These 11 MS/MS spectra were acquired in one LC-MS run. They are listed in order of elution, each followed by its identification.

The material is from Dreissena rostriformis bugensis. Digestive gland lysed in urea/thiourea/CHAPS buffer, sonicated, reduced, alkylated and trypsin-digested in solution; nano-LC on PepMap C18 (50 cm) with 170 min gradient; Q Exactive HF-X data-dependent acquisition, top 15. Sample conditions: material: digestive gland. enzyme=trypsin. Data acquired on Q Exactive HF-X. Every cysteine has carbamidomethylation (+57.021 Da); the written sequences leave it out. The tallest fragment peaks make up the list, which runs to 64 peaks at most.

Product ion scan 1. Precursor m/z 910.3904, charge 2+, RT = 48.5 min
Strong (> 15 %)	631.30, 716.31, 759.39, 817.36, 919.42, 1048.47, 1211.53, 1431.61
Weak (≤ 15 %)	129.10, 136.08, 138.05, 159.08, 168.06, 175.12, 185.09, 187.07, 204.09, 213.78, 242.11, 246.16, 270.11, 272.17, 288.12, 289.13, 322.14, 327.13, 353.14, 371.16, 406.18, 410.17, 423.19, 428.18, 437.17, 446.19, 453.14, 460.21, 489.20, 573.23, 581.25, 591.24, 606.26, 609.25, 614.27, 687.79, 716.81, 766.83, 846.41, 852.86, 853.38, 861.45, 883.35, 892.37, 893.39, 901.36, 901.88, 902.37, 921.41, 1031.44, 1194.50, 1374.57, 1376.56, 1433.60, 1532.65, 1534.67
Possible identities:
- DATTGYYECKPQCAR 0.99
Mods: only the fixed ones; Molecular formula: C75H114N22O27S2; Precursor error: -0.1 ppm; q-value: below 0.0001; Measured neutral mass: 1818.766 Da
Interpreted peaks:
- y5, 631.30
- y9, 1211.53
- y8, 1048.47
- y7, 919.42
- y11, 1431.61
- y6, 759.39
- y11 2+, 716.31
- y13 2+, 817.36
- b5-H2O, 428.18
- b4-H2O, 371.16
- y12 2+, 766.83
- b3-H2O, 270.11
- b2, 187.07
- b6-H2O, 591.24
- b3, 288.12
- y9 2+, 606.26
- y1, 175.12
- Y immonium, 136.08
- a2, 159.08
- y10, 1374.57
- internal CK, 289.13
- b6, 609.25
- b5, 446.19
- y3, 406.18
- internal YEC, 453.14
- y12, 1532.65
- y10 2+, 687.79
- p-NH3 2+, 901.88
- a6, 581.25
- y5-NH3, 614.27
- y2, 246.16
- y14 2+, 852.86
- internal TGY, 322.14
- internal TTGY, 423.19
- b8, 901.36
- internal YY, 327.13
- b8-H2O, 883.35
- y8-NH3, 1031.44
- y7 2+, 460.21
- y9-NH3, 1194.50

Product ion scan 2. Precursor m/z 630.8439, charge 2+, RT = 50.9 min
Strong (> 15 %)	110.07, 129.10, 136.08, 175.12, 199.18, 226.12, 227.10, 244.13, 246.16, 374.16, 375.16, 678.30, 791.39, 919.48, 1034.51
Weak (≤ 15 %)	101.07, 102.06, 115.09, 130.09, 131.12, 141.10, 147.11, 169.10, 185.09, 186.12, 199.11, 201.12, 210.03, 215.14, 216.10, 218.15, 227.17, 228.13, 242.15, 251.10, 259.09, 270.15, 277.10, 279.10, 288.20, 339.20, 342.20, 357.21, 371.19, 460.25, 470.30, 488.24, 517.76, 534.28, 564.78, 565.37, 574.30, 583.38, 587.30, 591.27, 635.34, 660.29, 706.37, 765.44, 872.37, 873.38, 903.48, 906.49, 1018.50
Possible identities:
- LLDKISSEEAR 0.99
Mods: none; Molecular formula: C53H93N15O20; Precursor error: +0.9 ppm; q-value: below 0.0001; Measured neutral mass: 1259.673 Da
Interpreted peaks:
- y6, 678.30
- y7, 791.39
- y9, 1034.51
- a2, 199.18
- y1, 175.12
- y2, 246.16
- y8, 919.48
- y9 2+, 517.76
- b2, 227.17
- y5, 591.27
- b5, 583.38
- y8 2+, 460.25
- b4, 470.30
- b3, 342.20
- internal LDK, 357.21
- E immonium, 102.06
- y10 2+, 574.30
- y6-H2O, 660.29
- b5-H2O, 565.37

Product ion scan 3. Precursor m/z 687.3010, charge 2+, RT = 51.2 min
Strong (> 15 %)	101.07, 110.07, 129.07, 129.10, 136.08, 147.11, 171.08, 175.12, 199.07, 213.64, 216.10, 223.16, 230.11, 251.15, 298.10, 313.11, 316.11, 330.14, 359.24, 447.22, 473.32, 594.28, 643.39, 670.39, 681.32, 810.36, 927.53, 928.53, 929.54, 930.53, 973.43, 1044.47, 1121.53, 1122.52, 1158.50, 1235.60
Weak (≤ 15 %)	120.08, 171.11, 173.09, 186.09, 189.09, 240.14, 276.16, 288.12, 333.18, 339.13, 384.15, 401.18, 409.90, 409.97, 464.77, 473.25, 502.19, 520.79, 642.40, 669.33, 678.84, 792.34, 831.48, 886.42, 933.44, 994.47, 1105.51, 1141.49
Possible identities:
- TNNAYESFNGEK 0.99
Mods: none; Molecular formula: C58H84N16O23; Precursor error: -1.5 ppm; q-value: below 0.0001; Measured neutral mass: 1372.587 Da
Interpreted peaks:
- y1-H2O, 129.10
- b2, 216.10
- y6, 681.32
- y8, 973.43
- y7, 810.36
- b2-NH3, 199.07
- Y immonium, 136.08
- y4, 447.22
- y1, 147.11
- b3-NH3, 313.11
- y9, 1044.47
- b3, 330.14
- y10, 1158.50
- y5, 594.28
- b4, 401.18
- b4-NH3, 384.15
- y3, 333.18
- y10-NH3, 1141.49
- y2, 276.16
- F immonium, 120.08
- y7-H2O, 792.34

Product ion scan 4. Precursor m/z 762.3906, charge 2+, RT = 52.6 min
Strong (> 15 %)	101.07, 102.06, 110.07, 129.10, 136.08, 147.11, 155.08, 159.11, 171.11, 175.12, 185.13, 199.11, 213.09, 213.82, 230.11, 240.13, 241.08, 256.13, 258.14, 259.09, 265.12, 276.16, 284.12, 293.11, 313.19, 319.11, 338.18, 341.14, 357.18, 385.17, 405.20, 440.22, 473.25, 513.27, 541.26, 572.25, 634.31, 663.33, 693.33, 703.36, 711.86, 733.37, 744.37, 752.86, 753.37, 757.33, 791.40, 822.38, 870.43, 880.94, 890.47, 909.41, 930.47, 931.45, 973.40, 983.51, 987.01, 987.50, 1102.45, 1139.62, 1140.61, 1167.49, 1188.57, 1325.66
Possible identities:
- TPGEGVIHVTQEEK 0.99
Mods: none; Molecular formula: C65H106N18O24; Precursor error: +2.6 ppm; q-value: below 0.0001; Measured neutral mass: 1522.767 Da
Interpreted peaks:
- y7, 870.43
- y13 2+, 711.86
- y5, 634.31
- y1-H2O, 129.10
- y8, 983.51
- y12, 1325.66
- y10, 1139.62
- y12 2+, 663.33
- a2, 171.11
- y6, 733.37
- H immonium, 110.07
- y1, 147.11
- Q immonium, 101.07
- y2-H2O, 258.14
- p-H2O 2+, 753.37
- b2, 199.11
- y2, 276.16
- internal PGE, 284.12
- b6, 541.26
- b4, 385.17
- internal EE, 259.09
- b9, 890.47
- E immonium, 102.06
- internal HVT, 338.18
- b3, 256.13
- y3, 405.20
- b8, 791.40
- internal PGEGV, 440.22
- internal TQ, 230.11
- internal EE-H2O, 241.08
- a6, 513.27
- y13-NH3 2+, 703.36
- internal PGEG, 341.14
- internal PG, 155.08

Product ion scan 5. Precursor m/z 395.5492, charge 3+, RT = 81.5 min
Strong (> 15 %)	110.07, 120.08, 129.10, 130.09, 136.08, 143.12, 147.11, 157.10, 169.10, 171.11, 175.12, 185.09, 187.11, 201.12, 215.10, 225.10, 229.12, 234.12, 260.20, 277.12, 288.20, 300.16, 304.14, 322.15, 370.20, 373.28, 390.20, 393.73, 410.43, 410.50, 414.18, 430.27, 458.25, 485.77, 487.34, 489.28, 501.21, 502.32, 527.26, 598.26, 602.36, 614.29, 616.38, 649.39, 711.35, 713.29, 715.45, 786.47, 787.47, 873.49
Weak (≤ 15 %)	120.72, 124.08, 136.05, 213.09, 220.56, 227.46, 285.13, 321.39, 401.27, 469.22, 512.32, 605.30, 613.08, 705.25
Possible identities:
- VDPSHFELLK 0.99
Mods: none; Molecular formula: C55H85N13O16; Precursor error: +1.7 ppm; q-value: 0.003; Measured neutral mass: 1183.626 Da
Interpreted peaks:
- y1-H2O, 129.10
- y1-NH3, 130.09
- y1, 147.11
- a2, 187.11
- F immonium, 120.08
- H immonium, 110.07
- b2, 215.10
- y6 2+, 393.73
- internal PSHFEL, 711.35
- internal PSHFE, 598.26
- y2, 260.20
- y5, 649.39
- internal FEL, 390.20
- y8 2+, 485.77
- y7, 873.49
- internal HFEL, 527.26
- y3, 373.28
- y4, 502.32
- internal SHFE, 501.21
- internal HFE, 414.18
- internal PSH, 322.15
- internal PSH-H2O, 304.14
- internal PSHF, 469.22

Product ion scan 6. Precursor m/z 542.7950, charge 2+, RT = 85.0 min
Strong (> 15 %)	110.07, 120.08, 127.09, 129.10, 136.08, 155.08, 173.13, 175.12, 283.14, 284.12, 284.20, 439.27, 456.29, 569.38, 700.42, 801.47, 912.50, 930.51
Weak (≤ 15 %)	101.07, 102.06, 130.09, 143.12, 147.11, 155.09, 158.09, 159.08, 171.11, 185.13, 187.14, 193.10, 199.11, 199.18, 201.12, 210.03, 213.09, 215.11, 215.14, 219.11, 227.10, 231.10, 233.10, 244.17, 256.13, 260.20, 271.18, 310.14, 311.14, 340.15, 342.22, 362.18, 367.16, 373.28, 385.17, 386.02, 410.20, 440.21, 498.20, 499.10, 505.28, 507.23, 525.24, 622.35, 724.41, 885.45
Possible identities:
- GPETMIPAIR 0.99
Mods: none; Molecular formula: C47H81N13O14S; Precursor error: +0.7 ppm; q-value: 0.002; Measured neutral mass: 1083.575 Da
Interpreted peaks:
- y4, 456.29
- y7, 801.47
- b2, 155.08
- y5, 569.38
- a2, 127.09
- y1, 175.12
- y6, 700.42
- y8, 930.51
- y4-NH3, 439.27
- b3, 284.12
- y8-H2O, 912.50
- internal PE, 227.10
- internal ET-H2O, 213.09
- a3, 256.13
- b4-H2O, 367.16
- E immonium, 102.06
- y1-NH3, 158.09
- b4, 385.17
- y2-NH3, 271.18
- internal AI, 185.13
- y9-H2O 2+, 505.28
- y3-NH3, 342.22
- b5-H2O, 498.20
- internal ET, 231.10
- internal PE-CO, 199.11
- internal TM, 233.10

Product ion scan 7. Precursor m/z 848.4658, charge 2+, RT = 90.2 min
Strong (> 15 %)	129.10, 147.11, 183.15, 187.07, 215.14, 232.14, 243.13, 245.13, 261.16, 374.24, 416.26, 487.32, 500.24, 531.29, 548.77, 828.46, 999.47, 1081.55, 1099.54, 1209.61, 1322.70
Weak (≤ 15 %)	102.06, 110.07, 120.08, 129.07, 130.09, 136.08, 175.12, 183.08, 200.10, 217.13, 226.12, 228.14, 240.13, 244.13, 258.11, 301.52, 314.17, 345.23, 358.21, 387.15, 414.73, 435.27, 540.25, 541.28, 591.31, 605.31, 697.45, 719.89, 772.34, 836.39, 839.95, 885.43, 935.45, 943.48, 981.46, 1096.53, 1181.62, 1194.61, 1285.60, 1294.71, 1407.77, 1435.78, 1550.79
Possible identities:
- ELDREELNPILLNK 0.99
Mods: none; Molecular formula: C74H126N20O25; Precursor error: -1.9 ppm; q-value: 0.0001; Measured neutral mass: 1694.917 Da
Interpreted peaks:
- b8, 999.47
- y2, 261.16
- b2, 243.13
- y1-H2O, 129.10
- a2, 215.14
- b11, 1322.70
- b10, 1209.61
- y3, 374.24
- b9 2+, 548.77
- y1, 147.11
- b8 2+, 500.24
- y4, 487.32
- internal LN, 228.14
- a10, 1181.62
- y2-NH3, 244.13
- b12, 1435.78
- a11, 1294.71
- b7, 885.43
- y6, 697.45
- p-NH3 2+, 839.95
- a1, 102.06
- b8-H2O, 981.46
- a12, 1407.77
- b10 2+, 605.31
- y1-NH3, 130.09
- b9, 1096.53
- b9-NH3 2+, 540.25
- b6, 772.34

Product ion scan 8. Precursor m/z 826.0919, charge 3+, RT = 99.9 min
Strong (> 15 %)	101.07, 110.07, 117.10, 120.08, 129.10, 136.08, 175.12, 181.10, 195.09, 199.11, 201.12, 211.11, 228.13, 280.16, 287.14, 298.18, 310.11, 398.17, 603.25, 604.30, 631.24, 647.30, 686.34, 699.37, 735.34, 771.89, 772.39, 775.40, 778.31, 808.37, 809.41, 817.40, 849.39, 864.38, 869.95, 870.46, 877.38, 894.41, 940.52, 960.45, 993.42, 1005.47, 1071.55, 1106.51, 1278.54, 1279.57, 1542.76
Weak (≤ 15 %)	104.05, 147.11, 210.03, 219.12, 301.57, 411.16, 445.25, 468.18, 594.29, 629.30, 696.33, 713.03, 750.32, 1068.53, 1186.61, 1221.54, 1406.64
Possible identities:
- VQLPDGQPVPCVLLANKCDQPK 0.90
Mods: only the fixed ones; Molecular formula: C107H178N30O33S2; Precursor error: -3.0 ppm; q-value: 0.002; Measured neutral mass: 2475.254 Da
Interpreted peaks:
- b2, 228.13
- y13 2+ isotope, 772.39
- y1-H2O, 129.10
- y13 2+, 771.89
- y15 2+ isotope, 870.46
- b2-NH3, 211.11
- y8, 960.45
- y15 2+, 869.95
- Q immonium, 101.07
- y19 2+, 1068.53
- y10, 1186.61
- y1, 147.11
Probable co-eluting peptide: RKLEGDIGAMQGDLEEMSNEVR (3+), giving y1 175.12, y5 604.30, b6 699.37, y6 735.34, y7 864.38, b9 940.52, y8 993.42, b10 1071.55, y9 1106.51, y10 1221.54

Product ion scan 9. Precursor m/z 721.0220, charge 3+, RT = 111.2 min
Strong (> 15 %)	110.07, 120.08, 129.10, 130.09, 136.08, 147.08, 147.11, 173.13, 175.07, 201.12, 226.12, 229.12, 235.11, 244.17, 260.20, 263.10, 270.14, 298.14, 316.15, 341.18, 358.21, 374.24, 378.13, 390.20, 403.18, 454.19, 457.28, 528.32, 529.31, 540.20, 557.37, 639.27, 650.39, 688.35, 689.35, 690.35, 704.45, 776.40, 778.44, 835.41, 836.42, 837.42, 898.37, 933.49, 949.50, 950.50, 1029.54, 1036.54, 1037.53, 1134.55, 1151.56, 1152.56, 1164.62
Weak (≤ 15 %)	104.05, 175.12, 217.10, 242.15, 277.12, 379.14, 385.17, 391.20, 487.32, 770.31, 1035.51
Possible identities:
- SEHDAVMAGVSGELQYINIK 0.99
Mods: none; Molecular formula: C93H149N25O32S; Precursor error: -3.7 ppm; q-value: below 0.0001; Measured neutral mass: 2160.044 Da
Interpreted peaks:
- y4 2+, 244.17
- y19 2+, 1037.53
- b9, 898.37
- y1, 147.11
- y1-H2O, 129.10
- b6, 639.27
- H immonium, 110.07
- y3, 374.24
- Y immonium, 136.08
- y5, 650.39
- b5, 540.20
- y1-NH3, 130.09
- y10, 1164.62
- y2, 260.20
- y6, 778.44
- M immonium, 104.05
- internal YIN, 391.20
- b7, 770.31
- y4, 487.32

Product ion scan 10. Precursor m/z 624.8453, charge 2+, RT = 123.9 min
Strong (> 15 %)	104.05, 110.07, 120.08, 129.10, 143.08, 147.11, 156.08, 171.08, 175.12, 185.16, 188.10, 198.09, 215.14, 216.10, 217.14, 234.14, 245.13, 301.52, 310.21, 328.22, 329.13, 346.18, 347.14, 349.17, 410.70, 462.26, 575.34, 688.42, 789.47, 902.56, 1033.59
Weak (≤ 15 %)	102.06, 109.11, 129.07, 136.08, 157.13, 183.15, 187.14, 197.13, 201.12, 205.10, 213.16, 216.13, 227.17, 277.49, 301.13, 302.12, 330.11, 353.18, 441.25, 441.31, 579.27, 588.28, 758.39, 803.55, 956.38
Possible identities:
- NTMITLLLDSK 0.99
Mods: none; Molecular formula: C54H97N13O18S; Precursor error: -2.8 ppm; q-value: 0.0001; Measured neutral mass: 1247.676 Da
Interpreted peaks:
- b2, 216.10
- y7, 789.47
- M immonium, 104.05
- y8, 902.56
- a2, 188.10
- y1-H2O, 129.10
- y2, 234.14
- y4, 462.26
- y5, 575.34
- b3-H2O, 329.13
- y9, 1033.59
- y3, 349.17
- internal ITL, 328.22
- internal IT, 215.14
- y1, 147.11
- internal MI, 245.13
- internal MI-CO, 217.14
- b2-H2O, 198.09
- y6, 688.42
- b3, 347.14
- internal ITL-H2O, 310.21
- internal TMI, 346.18
- internal ITLL, 441.31
- internal LL, 227.17
- internal IT-H2O, 197.13
- b3-NH3, 330.11
- y2-H2O, 216.13
- internal IT-CO, 187.14

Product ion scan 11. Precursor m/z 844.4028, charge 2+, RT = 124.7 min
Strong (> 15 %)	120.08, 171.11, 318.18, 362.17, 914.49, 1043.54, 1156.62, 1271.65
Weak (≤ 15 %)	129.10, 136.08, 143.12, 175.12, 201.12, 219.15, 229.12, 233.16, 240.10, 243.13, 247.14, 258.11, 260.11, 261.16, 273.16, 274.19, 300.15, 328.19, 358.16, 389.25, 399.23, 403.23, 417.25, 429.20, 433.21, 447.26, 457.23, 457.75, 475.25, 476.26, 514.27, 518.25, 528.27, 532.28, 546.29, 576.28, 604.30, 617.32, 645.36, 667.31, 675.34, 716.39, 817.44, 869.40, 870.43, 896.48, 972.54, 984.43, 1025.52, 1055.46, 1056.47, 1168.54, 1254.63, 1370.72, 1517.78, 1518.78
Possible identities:
- LFMQIADAMASNGYR 0.90
Mods: none; Molecular formula: C73H114N20O22S2; Precursor error: +3.1 ppm; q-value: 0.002; Measured neutral mass: 1686.791 Da
Interpreted peaks:
- F immonium, 120.08
- y1, 175.12
- y10, 1055.46
- b2, 261.16
- Y immonium, 136.08
- y8, 869.40
- a2, 233.16
- y11, 1168.54
- y9, 984.43
- y6, 667.31